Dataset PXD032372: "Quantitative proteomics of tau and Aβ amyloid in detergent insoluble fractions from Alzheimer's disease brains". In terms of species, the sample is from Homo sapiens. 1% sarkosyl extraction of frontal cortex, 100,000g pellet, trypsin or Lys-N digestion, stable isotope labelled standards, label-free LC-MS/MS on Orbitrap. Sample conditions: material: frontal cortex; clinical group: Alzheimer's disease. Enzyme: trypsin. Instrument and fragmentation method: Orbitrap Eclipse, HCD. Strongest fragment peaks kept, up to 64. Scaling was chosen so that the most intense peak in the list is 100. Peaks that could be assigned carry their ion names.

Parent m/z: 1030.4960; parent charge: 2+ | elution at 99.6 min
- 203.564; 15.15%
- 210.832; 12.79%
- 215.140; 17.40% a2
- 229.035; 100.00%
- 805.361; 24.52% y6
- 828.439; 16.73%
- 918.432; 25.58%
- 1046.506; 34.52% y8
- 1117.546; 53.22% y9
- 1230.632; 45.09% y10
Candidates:
* EIGPNDGFLAQLC[Carbamidomethyl]QLNDR (prob. 0.90)
Mods: carbamidomethylation on C13
Monoisotopic mass: 2058.9793 Da
Precursor error: -0.9 ppm
Cleavages seen: 4 of 17
Protein: Dual specificity protein phosphatase 3 (DUSP3, P51452)
Residues the ladder does not order: E1-F8, Q11-L12, C13-R18